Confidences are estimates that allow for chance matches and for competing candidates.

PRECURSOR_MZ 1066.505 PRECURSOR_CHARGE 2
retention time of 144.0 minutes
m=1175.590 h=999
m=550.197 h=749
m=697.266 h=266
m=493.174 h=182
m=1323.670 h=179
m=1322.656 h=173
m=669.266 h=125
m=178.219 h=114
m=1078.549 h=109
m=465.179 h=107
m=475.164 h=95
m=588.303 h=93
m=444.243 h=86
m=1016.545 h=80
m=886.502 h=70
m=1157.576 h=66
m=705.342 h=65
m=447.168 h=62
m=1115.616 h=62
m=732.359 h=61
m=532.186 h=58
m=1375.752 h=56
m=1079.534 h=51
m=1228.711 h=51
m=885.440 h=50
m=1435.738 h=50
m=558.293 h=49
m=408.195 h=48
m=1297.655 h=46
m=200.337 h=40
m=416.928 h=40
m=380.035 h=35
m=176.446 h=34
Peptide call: (pyro)-QMSYGFLFPPYLSSSPEAK [fairly high]
PTMs: cyclisation to pyroglutamate on the N-terminus | Formula: C101H142N20O29S | Explained intensity: 79% | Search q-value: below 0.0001 | Source protein: Autotaxin (ENPP2, Q13822) | Residues: 675-693 | Species: Homo sapiens | Order not fixed by the main ion series: Q1-Y4, P10-L12, P16-K19
Interpreted peaks:
444.243,y4
705.342,y7
1078.549,y10
1175.590,y11
588.303,y11 2+
1322.656,y12
1435.738,y13
493.174,b4
550.197,b5
697.266,b6
1157.576,y11-H2O
475.164,b4-H2O
532.186,b5-H2O
465.179,a4
669.266,a6
558.293,internal PPYLS
1323.670,y12 iso1

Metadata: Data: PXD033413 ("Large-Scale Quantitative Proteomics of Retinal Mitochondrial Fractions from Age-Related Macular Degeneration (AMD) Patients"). The specimen is from Homo sapiens. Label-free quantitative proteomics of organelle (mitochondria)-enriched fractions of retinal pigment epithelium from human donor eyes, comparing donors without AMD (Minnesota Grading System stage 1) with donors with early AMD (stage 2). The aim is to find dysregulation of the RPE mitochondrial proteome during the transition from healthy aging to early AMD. Experimental condition: material: retinal pigment epithelium, organelle-enriched fraction; clinical group: no AMD (Minnesota Grading System stage 1). The protease used was trypsin. These spectra were measured on Orbitrap Fusion Lumos.